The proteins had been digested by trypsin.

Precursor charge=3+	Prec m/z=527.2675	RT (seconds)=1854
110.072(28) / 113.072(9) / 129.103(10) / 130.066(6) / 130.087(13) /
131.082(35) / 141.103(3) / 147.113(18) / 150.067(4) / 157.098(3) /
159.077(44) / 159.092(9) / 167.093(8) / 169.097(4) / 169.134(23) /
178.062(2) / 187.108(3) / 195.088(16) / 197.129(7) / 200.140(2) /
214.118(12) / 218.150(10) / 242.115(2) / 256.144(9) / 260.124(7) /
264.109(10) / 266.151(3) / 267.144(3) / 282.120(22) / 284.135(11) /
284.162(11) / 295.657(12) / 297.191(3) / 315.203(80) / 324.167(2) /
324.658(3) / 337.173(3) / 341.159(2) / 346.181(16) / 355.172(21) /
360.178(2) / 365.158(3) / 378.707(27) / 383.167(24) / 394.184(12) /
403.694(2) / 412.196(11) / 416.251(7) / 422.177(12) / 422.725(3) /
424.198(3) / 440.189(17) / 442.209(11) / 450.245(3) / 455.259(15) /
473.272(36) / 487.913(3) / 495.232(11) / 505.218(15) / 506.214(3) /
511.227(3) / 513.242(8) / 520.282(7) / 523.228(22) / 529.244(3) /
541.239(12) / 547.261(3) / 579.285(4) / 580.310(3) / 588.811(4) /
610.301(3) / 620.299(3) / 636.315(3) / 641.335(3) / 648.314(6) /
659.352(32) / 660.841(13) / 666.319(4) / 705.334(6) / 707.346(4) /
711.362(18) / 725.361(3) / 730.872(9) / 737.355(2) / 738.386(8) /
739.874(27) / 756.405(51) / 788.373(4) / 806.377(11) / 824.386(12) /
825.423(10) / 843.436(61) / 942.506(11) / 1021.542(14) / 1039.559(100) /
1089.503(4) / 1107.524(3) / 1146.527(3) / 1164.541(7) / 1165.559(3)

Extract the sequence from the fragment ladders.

The precursor is at m/z 527.2675, its charge is 3+, and its neutral mass is 1578.781 Da.

Beginning at water plus a proton (19.018), read the y ions from the C-terminus:
y1 147.113: +128.095 = K
y2 218.150: +71.037 = A
y3 315.203: +97.053 = P
y4 416.251: +101.048 = T
y5 473.272: +57.021 = G
y6 659.352: +186.080 = W
y7 756.405: +97.053 = P
y8 843.436: +87.031 = S
y9 942.506: +99.070 = V
y10 1039.559: +97.053 = P
Final y -> MH+: 540.23 = residues left unassigned

b ladder, starting at 1.007 for a proton, read from the N-terminus:
b2 159.077: +158.070 = a mass that would fit A + S, or G + T
b3 260.124: +101.047 = T
b ion 541.239: +281.115 = residues left unassigned
b ion 737.355: +196.116 = a mass that would fit P + V
b ion 824.386: +87.031 = S
b ion 1107.524: +283.138 = a mass that would fit P + W
b ion 1164.541: +57.017 = G

Partial sequence: {158.070}T{281.115}PVSPWGTPAK.

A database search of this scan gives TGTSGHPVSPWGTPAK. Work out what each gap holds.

Gap 158.070 -> TG (158.069)
Gap 281.115 -> SGH (281.112)
Calculated mass 1578.779 Da; observed 1578.781 Da.

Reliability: near certain
Fragment ions:
* 147.113 = y1
* 218.150 = y2
* 315.203 = y3
* 416.251 = y4
* 473.272 = y5
* 659.352 = y6
* 756.405 = y7
* 378.707 = y7++
* 843.436 = y8
* 942.506 = y9
* 1039.559 = y10
* 520.282 = y10++
* 588.811 = y11++
* 660.841 = y13++
* 711.362 = y14++
* 739.874 = y15++
* 159.077 = b2
* 260.124 = b3
* 541.239 = b6
* 737.355 = b8
* 824.386 = b9
* 1107.524 = b11
* 1164.541 = b12
* 129.103 = y1-H2O
* 130.087 = y1-NH3
* 200.140 = y2-H2O
* 297.191 = y3-H2O
* 455.259 = y5-H2O
* 641.335 = y6-H2O
* 825.423 = y8-H2O
* 1021.542 = y10-H2O
* 730.872 = y15-H2O++
* 242.115 = b3-H2O
* 523.228 = b6-H2O
* 360.178 = b8-H2O++
* 806.377 = b9-H2O
* 403.694 = b9-H2O++
* 1089.503 = b11-H2O
* 1146.527 = b12-H2O
* 131.082 = a2
* 513.242 = a6
* 141.103 = int PA-CO
* 167.093 = int GH-CO
* 169.097 = int PA
* 169.134 = int PV-CO
* 187.108 = int VS
* 195.088 = int GH
* 197.129 = int PV
* 264.109 = int SGH-H2O
* 266.151 = int PVS-H2O
* 282.120 = int SGH
* 284.162 = int PVS
* 341.159 = int PWG
* 383.167 = int TSGH
* 442.209 = int PWGT
* 610.301 = int PWGTPA
* 110.072 = H immonium
* 159.092 = W immonium